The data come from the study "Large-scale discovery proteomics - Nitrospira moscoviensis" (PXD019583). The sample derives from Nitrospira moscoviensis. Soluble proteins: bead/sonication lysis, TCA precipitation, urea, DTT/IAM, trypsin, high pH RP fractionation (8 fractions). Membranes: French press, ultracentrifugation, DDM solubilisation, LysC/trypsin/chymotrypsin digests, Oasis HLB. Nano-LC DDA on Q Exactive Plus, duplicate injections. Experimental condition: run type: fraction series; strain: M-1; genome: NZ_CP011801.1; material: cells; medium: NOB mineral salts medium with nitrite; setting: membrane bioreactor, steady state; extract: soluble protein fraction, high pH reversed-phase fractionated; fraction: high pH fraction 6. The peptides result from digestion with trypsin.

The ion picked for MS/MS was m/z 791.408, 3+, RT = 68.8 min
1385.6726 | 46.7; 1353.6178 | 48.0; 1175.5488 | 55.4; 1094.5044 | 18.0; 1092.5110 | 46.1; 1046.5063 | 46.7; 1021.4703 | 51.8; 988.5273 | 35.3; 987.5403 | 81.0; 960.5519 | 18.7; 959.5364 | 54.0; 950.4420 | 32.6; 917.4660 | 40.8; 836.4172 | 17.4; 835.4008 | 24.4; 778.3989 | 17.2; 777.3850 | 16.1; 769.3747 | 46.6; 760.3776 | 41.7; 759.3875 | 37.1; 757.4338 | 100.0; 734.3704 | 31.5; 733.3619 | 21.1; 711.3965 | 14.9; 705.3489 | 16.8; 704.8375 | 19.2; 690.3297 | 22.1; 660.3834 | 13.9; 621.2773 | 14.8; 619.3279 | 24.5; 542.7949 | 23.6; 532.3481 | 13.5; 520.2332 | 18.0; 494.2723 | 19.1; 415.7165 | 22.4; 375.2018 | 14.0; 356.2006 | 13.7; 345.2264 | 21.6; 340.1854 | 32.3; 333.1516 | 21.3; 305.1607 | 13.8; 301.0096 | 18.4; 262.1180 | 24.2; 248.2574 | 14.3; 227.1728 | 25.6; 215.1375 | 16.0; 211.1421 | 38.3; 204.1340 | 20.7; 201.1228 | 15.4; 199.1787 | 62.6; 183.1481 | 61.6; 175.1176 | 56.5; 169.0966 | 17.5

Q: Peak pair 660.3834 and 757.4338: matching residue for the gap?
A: For a gap of 97.0504, the match is proline (P), with residue mass 97.0528.

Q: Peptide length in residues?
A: 21 amino acid residues.

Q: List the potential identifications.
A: {"IHRPDGTPLPLEEC[Carbamidomethyl]PMAIGLR": "99%"}

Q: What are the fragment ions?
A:
175.1176,y1 +R
345.2264,y3 +GL
660.3834,y6 +MAI
757.4338,y7 +P
917.4660,y8 +C[Carbamidomethyl]
1046.5063,y9 +E
1175.5488,y10 +E
1385.6726,y12 +PL
619.3279,b5
987.5403,b9
494.2723,b9++
542.7949,b10++ +P
759.3875,b7-H2O
760.3776,b7-NH3
959.5364,a9
340.1854,internal PLE

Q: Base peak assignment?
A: m/z 757.4338 is y7: the last 7 residues (PMAIGLR), charge 1+.

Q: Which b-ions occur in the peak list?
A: b5, b9 and b10.

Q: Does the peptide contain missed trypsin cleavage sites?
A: None present.